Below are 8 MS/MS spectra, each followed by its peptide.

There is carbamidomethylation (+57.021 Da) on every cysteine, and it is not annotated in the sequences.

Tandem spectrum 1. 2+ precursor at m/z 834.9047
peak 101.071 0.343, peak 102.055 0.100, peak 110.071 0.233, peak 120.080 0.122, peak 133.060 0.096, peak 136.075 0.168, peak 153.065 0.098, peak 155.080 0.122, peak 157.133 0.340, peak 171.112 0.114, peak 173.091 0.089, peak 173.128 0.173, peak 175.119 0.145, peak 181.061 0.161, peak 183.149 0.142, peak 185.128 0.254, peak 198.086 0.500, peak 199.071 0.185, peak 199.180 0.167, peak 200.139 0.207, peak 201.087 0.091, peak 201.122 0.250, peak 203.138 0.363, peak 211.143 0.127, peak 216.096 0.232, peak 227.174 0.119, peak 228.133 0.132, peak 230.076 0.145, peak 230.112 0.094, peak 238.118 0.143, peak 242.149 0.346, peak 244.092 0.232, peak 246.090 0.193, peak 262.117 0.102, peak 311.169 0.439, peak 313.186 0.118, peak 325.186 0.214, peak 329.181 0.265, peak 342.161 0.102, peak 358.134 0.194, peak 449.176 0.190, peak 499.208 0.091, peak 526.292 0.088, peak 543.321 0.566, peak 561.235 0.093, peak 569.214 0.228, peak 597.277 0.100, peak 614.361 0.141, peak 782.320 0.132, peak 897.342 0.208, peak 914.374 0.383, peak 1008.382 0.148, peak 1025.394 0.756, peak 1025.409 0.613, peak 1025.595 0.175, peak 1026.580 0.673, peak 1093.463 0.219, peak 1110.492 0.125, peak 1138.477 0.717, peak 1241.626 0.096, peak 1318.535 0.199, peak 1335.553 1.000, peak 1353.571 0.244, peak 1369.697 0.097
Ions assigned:
101.071  Imm-Q
102.055  Imm-E
110.071  Imm-H
173.091  a2
185.128  y2-H2O
201.087  b2
203.138  y2
311.169  IQS-H2O internal
329.181  IQS internal
358.134  NDQ internal
449.176  b8^2+
561.235  b10-NH3^2+
569.214  b5
782.320  b7
897.342  b8
1008.382  b9-NH3
1025.409  b9
1110.492  a10
1138.477  b10
1335.553  b12-H2O
1353.571  b12
Putative peptide: AECHAVNDQIQSLIA (0.99)
Elemental formula: C69H113N21O25S
Calculated monoisotopic mass: 1667.7937 Da
Backbone bonds with an ion: 8 of 14

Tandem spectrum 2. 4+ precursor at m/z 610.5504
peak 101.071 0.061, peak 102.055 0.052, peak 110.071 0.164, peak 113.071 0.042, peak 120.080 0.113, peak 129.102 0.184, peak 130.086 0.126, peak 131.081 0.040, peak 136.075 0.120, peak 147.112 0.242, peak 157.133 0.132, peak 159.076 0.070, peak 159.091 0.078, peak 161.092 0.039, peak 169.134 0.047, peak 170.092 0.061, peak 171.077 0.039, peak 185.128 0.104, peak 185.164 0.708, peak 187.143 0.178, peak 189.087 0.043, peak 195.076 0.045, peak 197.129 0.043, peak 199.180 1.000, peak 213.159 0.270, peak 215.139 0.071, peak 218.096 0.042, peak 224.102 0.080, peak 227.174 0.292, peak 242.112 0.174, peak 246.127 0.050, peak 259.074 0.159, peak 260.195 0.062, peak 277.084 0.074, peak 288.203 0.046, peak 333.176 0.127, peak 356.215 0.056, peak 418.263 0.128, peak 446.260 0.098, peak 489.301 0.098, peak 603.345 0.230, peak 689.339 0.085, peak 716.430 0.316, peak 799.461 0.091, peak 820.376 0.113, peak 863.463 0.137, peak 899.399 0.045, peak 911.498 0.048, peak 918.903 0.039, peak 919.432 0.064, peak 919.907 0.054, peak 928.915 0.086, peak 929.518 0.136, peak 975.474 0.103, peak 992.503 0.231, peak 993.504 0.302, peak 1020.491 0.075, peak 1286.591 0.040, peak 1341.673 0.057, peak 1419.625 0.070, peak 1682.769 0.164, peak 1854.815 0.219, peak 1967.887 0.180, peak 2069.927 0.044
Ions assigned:
102.055  Imm-E
110.071  Imm-H
129.102  y1-H2O
130.086  y1-NH3
147.112  y1
185.164  a2
213.159  b2
333.176  y3
446.260  y4
689.339  y6
820.376  y7
899.399  y16^2+
918.903  y17-H2O^2+
919.432  y8
1020.491  y9
1286.591  y11
1682.769  y15
1854.815  y17
1967.887  y18
Putative peptide: VLASTLGDGHTTHETVMNELGEK (0.99)
Elemental formula: C102H167N29O38S
Calculated monoisotopic mass: 2438.1748 Da
Backbone bonds with an ion: 13 of 22

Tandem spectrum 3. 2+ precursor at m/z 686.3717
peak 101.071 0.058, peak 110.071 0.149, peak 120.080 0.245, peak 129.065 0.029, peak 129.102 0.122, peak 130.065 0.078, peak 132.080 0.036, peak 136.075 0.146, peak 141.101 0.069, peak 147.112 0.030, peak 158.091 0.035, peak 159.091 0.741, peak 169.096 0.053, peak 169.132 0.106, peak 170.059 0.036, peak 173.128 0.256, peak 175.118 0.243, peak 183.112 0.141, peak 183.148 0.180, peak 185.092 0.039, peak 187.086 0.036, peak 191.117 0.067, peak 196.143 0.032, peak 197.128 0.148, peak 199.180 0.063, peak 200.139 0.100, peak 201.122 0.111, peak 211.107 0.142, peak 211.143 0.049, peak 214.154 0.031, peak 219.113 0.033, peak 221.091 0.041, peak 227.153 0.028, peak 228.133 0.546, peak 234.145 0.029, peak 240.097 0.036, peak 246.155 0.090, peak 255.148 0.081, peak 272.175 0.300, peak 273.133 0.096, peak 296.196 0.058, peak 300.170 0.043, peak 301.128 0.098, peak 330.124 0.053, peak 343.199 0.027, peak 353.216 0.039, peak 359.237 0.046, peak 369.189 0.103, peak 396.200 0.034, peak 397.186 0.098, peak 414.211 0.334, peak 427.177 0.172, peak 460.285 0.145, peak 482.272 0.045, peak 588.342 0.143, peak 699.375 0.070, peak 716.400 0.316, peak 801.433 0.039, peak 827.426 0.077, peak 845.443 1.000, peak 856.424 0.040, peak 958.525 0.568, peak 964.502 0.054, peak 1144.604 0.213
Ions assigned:
101.071  Imm-Q
158.091  y1-NH3
159.091  Imm-W
175.118  y1
200.139  a2
211.107  b2-NH3
228.133  b2
246.155  y2
272.175  WI-CO internal
273.133  NW-CO internal
300.170  WI internal
301.128  NW internal
359.237  y3
396.200  b3-H2O
397.186  b3-NH3
414.211  b3
460.285  y4
588.342  y5
699.375  y6-NH3
716.400  y6
827.426  y7-H2O
845.443  y7
958.525  y8
1144.604  y9
Putative peptide: LNWIEQQTIAR (0.99)
Elemental formula: C61H98N18O18
Calculated monoisotopic mass: 1370.7306 Da
Backbone bonds with an ion: 9 of 10

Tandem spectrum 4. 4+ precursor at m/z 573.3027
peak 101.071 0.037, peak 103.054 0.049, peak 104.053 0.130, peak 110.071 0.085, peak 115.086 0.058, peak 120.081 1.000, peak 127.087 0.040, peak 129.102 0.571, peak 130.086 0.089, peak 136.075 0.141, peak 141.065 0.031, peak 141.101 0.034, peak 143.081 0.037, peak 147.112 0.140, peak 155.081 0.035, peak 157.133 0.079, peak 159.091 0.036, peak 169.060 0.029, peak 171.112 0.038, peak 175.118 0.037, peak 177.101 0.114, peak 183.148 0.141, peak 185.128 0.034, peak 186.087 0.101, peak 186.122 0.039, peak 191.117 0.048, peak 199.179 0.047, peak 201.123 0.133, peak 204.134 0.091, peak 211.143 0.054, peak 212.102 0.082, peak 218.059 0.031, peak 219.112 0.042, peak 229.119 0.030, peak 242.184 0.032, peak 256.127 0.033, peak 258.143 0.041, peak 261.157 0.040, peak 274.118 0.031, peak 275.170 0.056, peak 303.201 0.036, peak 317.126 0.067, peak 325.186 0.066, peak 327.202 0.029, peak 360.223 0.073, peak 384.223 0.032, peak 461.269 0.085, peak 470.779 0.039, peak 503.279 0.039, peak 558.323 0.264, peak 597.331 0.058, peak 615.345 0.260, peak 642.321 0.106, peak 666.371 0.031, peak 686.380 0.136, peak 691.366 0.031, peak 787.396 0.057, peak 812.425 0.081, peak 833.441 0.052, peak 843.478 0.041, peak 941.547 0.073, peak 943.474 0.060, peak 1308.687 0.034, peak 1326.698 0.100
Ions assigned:
101.071  a2
104.053  Imm-M
120.081  Imm-F
127.087  GP-CO internal
129.102  y1-H2O
130.086  y1-NH3
147.112  y1
155.081  GP internal
171.112  GL internal
183.148  PI-CO internal
186.122  y2-H2O
191.117  FA-CO internal
204.134  y2
211.143  PI internal
219.112  FA internal
242.184  LK internal
256.127  GPT internal
258.143  IGS internal
303.201  y3
360.223  y4
461.269  y5
558.323  y6
597.331  y7-H2O
615.345  y7
686.380  y8
833.441  y9
1308.687  b13-H2O
1326.698  b13
Putative peptide: AGLKPDDKPIGSFMFAGPTGVGK (0.90)
Elemental formula: C104H164N26O30S
Calculated monoisotopic mass: 2289.1827 Da
Backbone bonds with an ion: 10 of 22

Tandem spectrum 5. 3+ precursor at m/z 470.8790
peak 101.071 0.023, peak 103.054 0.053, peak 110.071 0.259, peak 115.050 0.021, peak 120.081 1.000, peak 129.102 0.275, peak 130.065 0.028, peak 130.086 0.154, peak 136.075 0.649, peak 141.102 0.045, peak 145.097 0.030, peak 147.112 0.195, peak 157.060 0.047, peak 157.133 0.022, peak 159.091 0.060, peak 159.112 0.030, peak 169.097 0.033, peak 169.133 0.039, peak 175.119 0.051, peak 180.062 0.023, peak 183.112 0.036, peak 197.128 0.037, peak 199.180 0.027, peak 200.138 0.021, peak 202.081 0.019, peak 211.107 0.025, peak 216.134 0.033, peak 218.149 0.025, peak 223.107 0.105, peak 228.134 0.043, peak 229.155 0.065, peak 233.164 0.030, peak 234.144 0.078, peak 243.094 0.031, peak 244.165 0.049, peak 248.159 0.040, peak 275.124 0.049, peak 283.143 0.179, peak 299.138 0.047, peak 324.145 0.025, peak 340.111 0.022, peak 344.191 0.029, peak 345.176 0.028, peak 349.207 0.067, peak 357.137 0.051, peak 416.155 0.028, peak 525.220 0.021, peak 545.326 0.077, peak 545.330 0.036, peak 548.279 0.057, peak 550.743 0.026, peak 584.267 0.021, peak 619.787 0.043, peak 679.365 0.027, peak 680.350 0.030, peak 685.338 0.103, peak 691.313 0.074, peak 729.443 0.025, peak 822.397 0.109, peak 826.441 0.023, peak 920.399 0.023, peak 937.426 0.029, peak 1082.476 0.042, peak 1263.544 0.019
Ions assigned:
101.071  Imm-Q
110.071  Imm-H
120.081  Imm-F
129.102  y1-H2O
130.086  y1-NH3
136.075  Imm-Y
147.112  y1
159.091  Imm-W
216.134  y2-H2O
234.144  y2
275.124  HH internal
283.143  a2
324.145  HW internal
344.191  y3-H2O
345.176  y3-NH3
416.155  YDH internal
525.220  b7^2+
548.279  y4
550.743  y8^2+
685.338  y5
822.397  y6
920.399  y7-NH3
937.426  y7
1082.476  y8-H2O
1263.544  y9
Putative peptide: FYYDHHWQSK (0.99)
Elemental formula: C68H83N17O17
Calculated monoisotopic mass: 1409.6153 Da
Backbone bonds with an ion: 9 of 9

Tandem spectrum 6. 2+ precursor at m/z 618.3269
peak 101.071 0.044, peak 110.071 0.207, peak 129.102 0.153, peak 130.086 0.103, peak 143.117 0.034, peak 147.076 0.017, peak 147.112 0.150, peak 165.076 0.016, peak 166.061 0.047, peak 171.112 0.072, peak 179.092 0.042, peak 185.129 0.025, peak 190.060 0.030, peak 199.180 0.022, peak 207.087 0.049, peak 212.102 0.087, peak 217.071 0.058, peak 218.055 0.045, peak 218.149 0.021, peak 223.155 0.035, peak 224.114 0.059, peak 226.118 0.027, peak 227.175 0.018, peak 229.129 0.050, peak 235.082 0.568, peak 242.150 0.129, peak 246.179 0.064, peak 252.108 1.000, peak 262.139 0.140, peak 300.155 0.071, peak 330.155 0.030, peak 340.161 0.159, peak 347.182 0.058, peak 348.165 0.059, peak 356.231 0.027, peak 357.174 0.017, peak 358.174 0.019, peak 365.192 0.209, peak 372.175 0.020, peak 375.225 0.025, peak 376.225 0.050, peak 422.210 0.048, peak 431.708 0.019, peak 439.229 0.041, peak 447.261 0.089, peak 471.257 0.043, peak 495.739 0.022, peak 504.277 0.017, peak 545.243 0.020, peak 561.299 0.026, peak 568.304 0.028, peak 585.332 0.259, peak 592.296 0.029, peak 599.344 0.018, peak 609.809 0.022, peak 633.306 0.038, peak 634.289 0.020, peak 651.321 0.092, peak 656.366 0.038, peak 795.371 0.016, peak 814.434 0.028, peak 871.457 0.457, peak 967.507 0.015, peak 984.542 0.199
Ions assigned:
101.071  Imm-Q
110.071  Imm-H
129.102  y1-H2O
130.086  y1-NH3
143.117  IG-CO internal
147.112  y1
171.112  IG internal
212.102  PN internal
224.114  a2
235.082  b2-NH3
246.179  y2
252.108  b2
340.161  PNQ internal
347.182  b3-H2O
348.165  b3-NH3
365.192  b3
422.210  b4
431.708  b9^2+
439.229  PNQV internal
471.257  y4-NH3
495.739  b10^2+
561.299  y11^2+
568.304  y5-NH3
585.332  y5
609.809  precursor-NH3^2+
633.306  b7-H2O
634.289  b7-NH3
651.321  b7
656.366  y6
814.434  y8
871.457  y9
967.507  y10-NH3
984.542  y10
Putative peptide: NHIGGTAPNQVK (0.99)
Elemental formula: C52H86N18O17
Calculated monoisotopic mass: 1234.6418 Da
Backbone bonds with an ion: 9 of 11

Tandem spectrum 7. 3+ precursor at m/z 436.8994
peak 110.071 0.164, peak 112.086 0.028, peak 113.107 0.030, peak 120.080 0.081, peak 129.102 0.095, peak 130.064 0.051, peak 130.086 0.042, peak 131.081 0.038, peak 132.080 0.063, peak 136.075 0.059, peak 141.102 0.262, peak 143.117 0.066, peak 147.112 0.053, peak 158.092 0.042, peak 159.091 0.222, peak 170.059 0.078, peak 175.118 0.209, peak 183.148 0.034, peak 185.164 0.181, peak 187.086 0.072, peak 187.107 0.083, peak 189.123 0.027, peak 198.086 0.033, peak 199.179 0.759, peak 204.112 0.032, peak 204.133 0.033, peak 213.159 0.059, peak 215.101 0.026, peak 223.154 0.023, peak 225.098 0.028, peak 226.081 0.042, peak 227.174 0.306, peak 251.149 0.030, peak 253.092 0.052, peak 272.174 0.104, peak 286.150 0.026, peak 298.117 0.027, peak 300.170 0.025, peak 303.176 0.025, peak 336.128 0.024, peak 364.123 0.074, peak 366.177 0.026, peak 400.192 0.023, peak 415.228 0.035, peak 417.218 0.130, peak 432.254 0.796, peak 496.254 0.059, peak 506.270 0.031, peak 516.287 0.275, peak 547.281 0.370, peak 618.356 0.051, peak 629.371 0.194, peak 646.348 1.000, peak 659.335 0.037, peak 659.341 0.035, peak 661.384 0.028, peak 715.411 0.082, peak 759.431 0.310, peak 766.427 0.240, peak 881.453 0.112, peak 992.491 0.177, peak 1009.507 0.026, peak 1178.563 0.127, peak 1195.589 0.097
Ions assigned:
110.071  Imm-H
112.086  Imm-R-NH3
158.092  y1-NH3
159.091  Imm-W
175.118  y1
272.174  a2
286.150  y2-NH3
300.170  b2
303.176  y2
366.177  DHL internal
400.192  y3-NH3
417.218  y3
496.254  y8-H2O^2+
516.287  y4
629.371  y5
766.427  y6
881.453  y7
992.491  y8-NH3
1009.507  y8
1178.563  y9-NH3
1195.589  y9
Putative peptide: LWQDHLVNQR (0.99)
Elemental formula: C58H89N19O16
Calculated monoisotopic mass: 1307.6735 Da
Backbone bonds with an ion: 9 of 9

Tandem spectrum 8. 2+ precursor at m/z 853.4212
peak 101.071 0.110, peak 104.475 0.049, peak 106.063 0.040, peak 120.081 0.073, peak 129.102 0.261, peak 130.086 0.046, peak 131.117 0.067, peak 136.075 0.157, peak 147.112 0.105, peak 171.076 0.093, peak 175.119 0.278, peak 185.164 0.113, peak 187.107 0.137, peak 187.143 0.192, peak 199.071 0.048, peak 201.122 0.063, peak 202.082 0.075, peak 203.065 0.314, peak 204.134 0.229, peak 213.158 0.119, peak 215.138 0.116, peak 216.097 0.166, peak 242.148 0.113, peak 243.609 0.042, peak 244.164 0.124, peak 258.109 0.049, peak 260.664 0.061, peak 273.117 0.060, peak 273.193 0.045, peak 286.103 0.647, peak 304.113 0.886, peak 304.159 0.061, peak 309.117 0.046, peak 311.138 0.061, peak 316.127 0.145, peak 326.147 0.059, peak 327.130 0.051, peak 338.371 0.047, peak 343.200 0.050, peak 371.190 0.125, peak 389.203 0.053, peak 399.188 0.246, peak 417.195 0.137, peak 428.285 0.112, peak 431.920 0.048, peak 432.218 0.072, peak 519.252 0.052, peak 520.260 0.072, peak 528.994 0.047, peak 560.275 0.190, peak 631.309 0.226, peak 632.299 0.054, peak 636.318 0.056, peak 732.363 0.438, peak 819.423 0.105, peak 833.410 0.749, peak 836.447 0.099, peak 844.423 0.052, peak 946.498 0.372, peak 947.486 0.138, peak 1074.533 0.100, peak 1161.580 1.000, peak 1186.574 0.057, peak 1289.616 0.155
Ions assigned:
101.071  Imm-Q
175.119  y1
187.143  TL-CO internal
203.065  b2
215.138  TL internal
216.097  QS internal
242.148  LQ internal
258.109  QE internal
286.103  b3-H2O
304.113  b3
304.159  y2
389.203  a4
399.188  b4-H2O
417.195  b4
432.218  y3
560.275  y4
631.309  y5
636.318  y11-H2O^2+
732.363  y6
833.410  y7
844.423  precursor-H2O^2+
946.498  y8
1074.533  y9
1161.580  y10
Putative peptide: SDTLQSQLTTAQQER (0.99)
Elemental formula: C68H116N22O29
Calculated monoisotopic mass: 1704.8279 Da
Backbone bonds with an ion: 13 of 14

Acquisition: Digestion enzyme: trypsin. Recorded on Q Exactive. Charge deconvolution was applied to those fragments whose charge was readable.